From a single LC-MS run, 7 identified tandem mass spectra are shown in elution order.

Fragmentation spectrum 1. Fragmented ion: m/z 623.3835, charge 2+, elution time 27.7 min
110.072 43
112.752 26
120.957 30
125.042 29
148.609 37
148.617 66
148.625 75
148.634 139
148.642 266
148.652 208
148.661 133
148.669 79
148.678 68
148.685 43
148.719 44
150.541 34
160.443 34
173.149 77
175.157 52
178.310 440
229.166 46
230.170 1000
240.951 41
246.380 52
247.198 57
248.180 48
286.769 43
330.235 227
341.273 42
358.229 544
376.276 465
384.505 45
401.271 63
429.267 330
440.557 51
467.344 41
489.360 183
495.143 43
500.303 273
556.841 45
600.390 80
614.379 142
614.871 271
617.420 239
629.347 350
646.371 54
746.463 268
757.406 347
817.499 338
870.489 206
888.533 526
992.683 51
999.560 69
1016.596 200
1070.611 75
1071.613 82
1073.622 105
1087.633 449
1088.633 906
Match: (tmt)-QAAEQLK(tmt) - very high, 99%
Calculated monoisotopic mass: 1244.7494 Da
Matched intensity: 57%
Peak annotations: 376.276 y1 | 489.360 y2 | 617.420 y3 | 746.463 y4 | 817.499 y5 | 888.533 y6 | 358.229 b1 | 429.267 b2 | 500.303 b3 | 629.347 b4 | 757.406 b5 | 870.489 b6 | 600.390 y3-NH3 | 330.235 a1 | 401.271 a2 | 614.379 p-H2O++ | 614.871 p-NH3++ | 230.170 whole tag

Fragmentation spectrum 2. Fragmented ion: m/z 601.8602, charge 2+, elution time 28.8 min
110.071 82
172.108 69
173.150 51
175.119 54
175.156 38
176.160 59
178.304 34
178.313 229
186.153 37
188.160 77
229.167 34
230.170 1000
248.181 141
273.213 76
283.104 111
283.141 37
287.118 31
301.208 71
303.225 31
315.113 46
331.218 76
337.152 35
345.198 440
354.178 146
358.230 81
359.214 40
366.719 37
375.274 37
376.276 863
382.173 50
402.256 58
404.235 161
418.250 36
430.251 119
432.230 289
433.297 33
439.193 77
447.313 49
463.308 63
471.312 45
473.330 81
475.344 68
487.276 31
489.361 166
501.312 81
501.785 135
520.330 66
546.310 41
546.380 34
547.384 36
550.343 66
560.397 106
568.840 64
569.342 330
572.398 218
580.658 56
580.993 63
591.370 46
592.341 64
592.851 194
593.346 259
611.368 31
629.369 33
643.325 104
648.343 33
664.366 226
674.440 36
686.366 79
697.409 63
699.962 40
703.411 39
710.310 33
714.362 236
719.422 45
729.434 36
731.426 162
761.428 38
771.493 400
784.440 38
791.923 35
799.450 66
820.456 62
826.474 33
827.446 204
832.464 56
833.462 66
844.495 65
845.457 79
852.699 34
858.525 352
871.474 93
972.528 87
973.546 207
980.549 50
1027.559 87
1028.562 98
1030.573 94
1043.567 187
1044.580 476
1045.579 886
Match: (tmt)-DSPNALK(tmt) - very high, 99%
Calculated monoisotopic mass: 1201.7072 Da
Matched intensity: 41%
Peak annotations: 376.276 y1 | 489.361 y2 | 560.397 y3 | 674.440 y4 | 771.493 y5 | 858.525 y6 | 345.198 b1 | 432.230 b2 | 643.325 b4 | 714.362 b5 | 827.446 b6 | 404.235 a2 | 686.366 a5 | 799.450 a6 | 592.851 p-H2O++ | 593.346 p-NH3++ | 283.141 internal PNA | 230.170 whole tag

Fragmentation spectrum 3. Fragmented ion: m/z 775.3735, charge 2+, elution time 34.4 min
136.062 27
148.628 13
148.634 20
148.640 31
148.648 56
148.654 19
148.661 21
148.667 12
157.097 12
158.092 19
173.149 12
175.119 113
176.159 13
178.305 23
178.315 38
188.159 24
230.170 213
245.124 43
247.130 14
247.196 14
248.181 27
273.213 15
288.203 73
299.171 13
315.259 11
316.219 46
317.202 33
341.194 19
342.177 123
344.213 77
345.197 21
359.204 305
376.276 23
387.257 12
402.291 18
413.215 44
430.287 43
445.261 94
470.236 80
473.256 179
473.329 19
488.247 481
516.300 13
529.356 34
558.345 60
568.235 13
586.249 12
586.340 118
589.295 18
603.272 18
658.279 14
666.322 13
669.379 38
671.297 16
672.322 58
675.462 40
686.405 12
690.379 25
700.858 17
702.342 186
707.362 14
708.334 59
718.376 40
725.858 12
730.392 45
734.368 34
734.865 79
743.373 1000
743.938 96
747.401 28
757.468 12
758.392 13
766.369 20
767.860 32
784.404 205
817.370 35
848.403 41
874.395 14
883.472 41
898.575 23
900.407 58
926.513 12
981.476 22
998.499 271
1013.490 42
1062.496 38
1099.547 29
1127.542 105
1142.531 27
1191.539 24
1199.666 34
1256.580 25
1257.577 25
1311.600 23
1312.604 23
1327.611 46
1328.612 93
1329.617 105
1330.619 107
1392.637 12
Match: (tmt)-NELM(ox)DVDEPSR - very high, 99%
Calculated monoisotopic mass: 1548.7293 Da
Matched intensity: 67%
Peak annotations: 175.119 y1 | 359.204 y3 | 488.247 y4 | 603.272 y5 | 702.342 y6 | 817.370 y7 | 344.213 b1 | 473.256 b2 | 586.340 b3 | 848.403 b5 | 1062.496 b7 | 1191.539 b8 | 158.092 y1-NH3 | 245.124 y2-NH3 | 341.194 y3-H2O | 342.177 y3-NH3 | 470.236 y4-H2O | 586.249 y5-NH3 | 900.407 y8-CH4SO | 1013.490 y9-CH4SO | 1142.531 y10-CH4SO | 669.379 b4-CH4SO | 784.404 b5-CH4SO | 883.472 b6-CH4SO | 998.499 b7-CH4SO | 1127.542 b8-CH4SO | 316.219 a1 | 445.261 a2 | 558.345 a3 | 743.373 p-CH4SO++ | 766.369 p-H2O++ | 230.170 whole tag

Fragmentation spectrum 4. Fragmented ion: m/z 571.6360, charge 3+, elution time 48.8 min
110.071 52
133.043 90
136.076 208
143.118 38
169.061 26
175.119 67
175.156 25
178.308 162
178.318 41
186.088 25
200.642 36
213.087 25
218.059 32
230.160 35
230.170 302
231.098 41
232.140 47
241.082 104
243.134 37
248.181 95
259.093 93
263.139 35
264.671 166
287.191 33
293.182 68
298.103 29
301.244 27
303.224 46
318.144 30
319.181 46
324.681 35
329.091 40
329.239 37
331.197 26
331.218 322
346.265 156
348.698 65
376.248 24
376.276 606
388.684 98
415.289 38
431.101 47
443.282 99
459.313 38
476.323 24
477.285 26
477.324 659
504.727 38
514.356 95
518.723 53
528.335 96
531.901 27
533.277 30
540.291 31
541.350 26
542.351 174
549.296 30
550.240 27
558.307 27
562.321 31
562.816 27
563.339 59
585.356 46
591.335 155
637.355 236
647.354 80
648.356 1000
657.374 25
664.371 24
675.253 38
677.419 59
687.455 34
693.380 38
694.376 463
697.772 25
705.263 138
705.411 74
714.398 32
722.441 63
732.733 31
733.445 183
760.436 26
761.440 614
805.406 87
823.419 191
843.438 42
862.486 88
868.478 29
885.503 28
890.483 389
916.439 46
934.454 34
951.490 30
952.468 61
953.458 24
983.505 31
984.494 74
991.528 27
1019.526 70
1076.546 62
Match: (tmt)-TPYGLEEGC(cam)TK(tmt) - very high, 99%
Calculated monoisotopic mass: 1711.8857 Da
Matched intensity: 65%
Peak annotations: 376.276 y1 | 477.324 y2 | 637.355 y3 | 319.181 y3++ | 694.376 y4 | 823.419 y5 | 952.468 y6 | 533.277 y7++ | 331.218 b1 | 591.335 b3 | 648.356 b4 | 761.440 b5 | 890.483 b6 | 1019.526 b7 | 1076.546 b8 | 459.313 y2-H2O | 230.160 y2-H2O++ | 805.406 y5-H2O | 934.454 y6-H2O | 303.224 a1 | 563.339 a3 | 733.445 a5 | 862.486 a6 | 991.528 a7 | 218.059 internal GC(cam) | 231.098 internal EE-CO | 241.082 internal EE-H2O | 243.134 internal LE | 259.093 internal EE | 318.144 internal PYG | 133.043 immonium C(cam) | 136.076 immonium Y | 230.170 whole tag

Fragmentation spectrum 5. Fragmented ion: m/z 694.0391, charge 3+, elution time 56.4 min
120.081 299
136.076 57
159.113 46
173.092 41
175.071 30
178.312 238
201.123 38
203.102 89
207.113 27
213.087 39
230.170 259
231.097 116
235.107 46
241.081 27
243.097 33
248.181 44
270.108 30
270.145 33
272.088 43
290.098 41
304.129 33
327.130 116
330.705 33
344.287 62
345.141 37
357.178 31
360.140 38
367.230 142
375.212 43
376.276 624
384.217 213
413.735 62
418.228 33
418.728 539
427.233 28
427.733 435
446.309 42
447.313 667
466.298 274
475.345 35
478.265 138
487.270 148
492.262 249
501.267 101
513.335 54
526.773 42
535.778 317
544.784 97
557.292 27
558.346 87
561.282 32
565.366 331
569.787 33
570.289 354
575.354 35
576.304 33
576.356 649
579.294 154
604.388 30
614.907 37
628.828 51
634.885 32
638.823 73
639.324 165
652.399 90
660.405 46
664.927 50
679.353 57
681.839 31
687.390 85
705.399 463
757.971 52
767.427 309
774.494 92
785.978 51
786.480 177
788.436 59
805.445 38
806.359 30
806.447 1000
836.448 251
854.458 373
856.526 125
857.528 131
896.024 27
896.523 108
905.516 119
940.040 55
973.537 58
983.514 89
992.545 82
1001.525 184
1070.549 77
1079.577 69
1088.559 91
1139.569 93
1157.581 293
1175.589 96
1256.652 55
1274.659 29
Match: (tmt)-HVVSDSFSSVTEEAK(tmt) - very high, 99%
Calculated monoisotopic mass: 2079.0890 Da
Matched intensity: 75%
Peak annotations: 376.276 y1 | 447.313 y2 | 576.356 y3 | 705.399 y4 | 806.447 y5 | 905.516 y6 | 992.545 y7 | 1079.577 y8 | 367.230 b1 | 466.298 b2 | 565.366 b3 | 652.399 b4 | 767.427 b5 | 384.217 b5++ | 854.458 b6 | 427.733 b6++ | 1001.525 b7 | 501.267 b7++ | 1088.559 b8 | 544.784 b8++ | 1175.589 b9 | 1274.659 b10 | 558.346 y3-H2O | 687.390 y4-H2O | 788.436 y5-H2O | 375.212 b5-H2O++ | 836.448 b6-H2O | 418.728 b6-H2O++ | 983.514 b7-H2O | 492.262 b7-H2O++ | 1070.549 b8-H2O | 535.778 b8-H2O++ | 1157.581 b9-H2O | 579.294 b9-H2O++ | 1256.652 b10-H2O | 628.828 b10-H2O++ | 679.353 b11-H2O++ | 973.537 a7 | 175.071 internal SS | 201.123 internal VT | 203.102 internal TE-CO | 207.113 internal SF-CO | 213.087 internal TE-H2O | 231.097 internal TE | 235.107 internal SF | 272.088 internal SDS-H2O | 290.098 internal SDS | 360.140 internal TEE | 120.081 immonium F | 230.170 whole tag

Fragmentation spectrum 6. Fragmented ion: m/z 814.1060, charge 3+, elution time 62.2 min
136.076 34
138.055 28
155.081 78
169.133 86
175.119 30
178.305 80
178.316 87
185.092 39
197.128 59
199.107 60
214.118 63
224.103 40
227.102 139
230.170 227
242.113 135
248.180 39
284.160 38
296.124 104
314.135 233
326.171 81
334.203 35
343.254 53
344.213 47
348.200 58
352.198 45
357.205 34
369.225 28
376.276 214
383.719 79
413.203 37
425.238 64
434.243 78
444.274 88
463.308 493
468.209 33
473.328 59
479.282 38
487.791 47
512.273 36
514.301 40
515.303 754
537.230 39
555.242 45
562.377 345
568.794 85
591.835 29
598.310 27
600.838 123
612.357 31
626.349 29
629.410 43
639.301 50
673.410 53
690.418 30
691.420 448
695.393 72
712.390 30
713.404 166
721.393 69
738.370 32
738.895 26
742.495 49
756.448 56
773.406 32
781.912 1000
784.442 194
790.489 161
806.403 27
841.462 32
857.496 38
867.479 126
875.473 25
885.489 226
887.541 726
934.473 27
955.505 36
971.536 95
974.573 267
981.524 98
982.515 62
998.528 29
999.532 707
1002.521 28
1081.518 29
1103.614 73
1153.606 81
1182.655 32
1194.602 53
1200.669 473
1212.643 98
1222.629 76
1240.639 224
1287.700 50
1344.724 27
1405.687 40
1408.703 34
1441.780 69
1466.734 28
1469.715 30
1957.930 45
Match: (tmt)-LGDPTATNPGSPESPVEVSK(tmt) - very high, 99%
Calculated monoisotopic mass: 2439.2899 Da
Matched intensity: 76%
Peak annotations: 376.276 y1 | 463.308 y2 | 562.377 y3 | 691.420 y4 | 790.489 y5 | 887.541 y6 | 444.274 y6++ | 974.573 y7 | 487.791 y7++ | 1103.614 y8 | 1200.669 y9 | 600.838 y9++ | 1287.700 y10 | 1344.724 y11 | 1441.780 y12 | 721.393 y12++ | 343.254 b1 | 515.303 b3 | 612.357 b4 | 713.404 b5 | 784.442 b6 | 885.489 b7 | 999.532 b8 | 1153.606 b10 | 1240.639 b11 | 1466.734 b13 | 673.410 y4-H2O | 1182.655 y9-H2O | 591.835 y9-H2O++ | 712.390 y12-H2O++ | 695.393 b5-H2O | 867.479 b7-H2O | 981.524 b8-H2O | 982.515 b8-NH3 | 1222.629 b11-H2O | 756.448 a6 | 857.496 a7 | 971.536 a8 | 1212.643 a11 | 155.081 internal PG | 169.133 internal PV-CO | 185.092 internal SP | 197.128 internal PV | 199.107 internal PT | 224.103 internal PGS-H2O | 227.102 internal PE | 242.113 internal PGS | 284.160 internal SPV | 296.124 internal DPT-H2O | 314.135 internal DPT | 326.171 internal PVE | 413.203 internal ESPV | 425.238 internal PVEV | 468.209 internal PGSPE | 512.273 internal PVEVS | 555.242 internal PGSPES | 639.301 internal PESPVE | 230.170 whole tag

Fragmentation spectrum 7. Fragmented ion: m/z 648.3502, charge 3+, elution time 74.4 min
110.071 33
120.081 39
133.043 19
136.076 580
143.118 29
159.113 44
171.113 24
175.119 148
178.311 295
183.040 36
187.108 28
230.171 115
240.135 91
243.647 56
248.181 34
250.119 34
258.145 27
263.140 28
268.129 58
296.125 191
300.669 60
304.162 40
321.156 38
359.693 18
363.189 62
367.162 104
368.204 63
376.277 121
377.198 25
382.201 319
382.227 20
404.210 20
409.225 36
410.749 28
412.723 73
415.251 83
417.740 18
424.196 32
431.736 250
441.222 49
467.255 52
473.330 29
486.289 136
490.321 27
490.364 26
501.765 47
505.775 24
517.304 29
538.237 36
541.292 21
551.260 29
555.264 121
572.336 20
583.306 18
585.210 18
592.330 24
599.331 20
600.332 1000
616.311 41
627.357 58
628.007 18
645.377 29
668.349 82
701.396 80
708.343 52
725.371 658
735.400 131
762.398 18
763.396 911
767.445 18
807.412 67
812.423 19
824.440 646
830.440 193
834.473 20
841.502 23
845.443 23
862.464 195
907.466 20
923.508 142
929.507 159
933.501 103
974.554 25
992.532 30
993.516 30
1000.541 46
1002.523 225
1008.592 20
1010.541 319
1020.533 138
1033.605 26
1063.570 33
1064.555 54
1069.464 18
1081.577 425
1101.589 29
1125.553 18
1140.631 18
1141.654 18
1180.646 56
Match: (tmt)-NAANYVASVVGINHER - very high, 99%
Calculated monoisotopic mass: 1942.0224 Da
Matched intensity: 71%
Peak annotations: 175.119 y1 | 304.162 y2 | 441.222 y3 | 555.264 y4 | 668.349 y5 | 725.371 y6 | 363.189 y6++ | 824.440 y7 | 412.723 y7++ | 923.508 y8 | 1010.541 y9 | 505.775 y9++ | 1081.577 y10 | 541.292 y10++ | 1180.646 y11 | 415.251 b2 | 486.289 b3 | 600.332 b4 | 763.396 b5 | 862.464 b6 | 933.501 b7 | 1020.533 b8 | 424.196 y3-NH3 | 538.237 y4-NH3 | 708.343 y6-NH3 | 807.412 y7-NH3 | 404.210 y7-NH3++ | 992.532 y9-H2O | 993.516 y9-NH3 | 1063.570 y10-H2O | 1064.555 y10-NH3 | 583.306 b4-NH3 | 845.443 b6-NH3 | 1002.523 b8-H2O | 1101.589 b9-H2O | 572.336 a4 | 735.400 a5 | 834.473 a6 | 143.118 internal VA-CO | 159.113 internal SV-CO | 171.113 internal VA | 187.108 internal SV | 240.135 internal VAS-H2O | 258.145 internal VAS | 263.140 internal YV | 110.071 immonium H | 136.076 immonium Y | 230.171 whole tag

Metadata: The sample comes from Arabidopsis thaliana. The study asks how the phytochromobilin synthase gene HY2 takes part in the salt stress response of Arabidopsis. Seedlings of wild type (Col-4) and the hy2 mutant were treated with 200 mM NaCl or water (mock) for 5 h. Proteins were compared by TMT6-labelled quantitative proteomics with peptide pre-fractionation. Enzyme: trypsin. MS instrument: Orbitrap Fusion Lumos | fragmentation: HCD.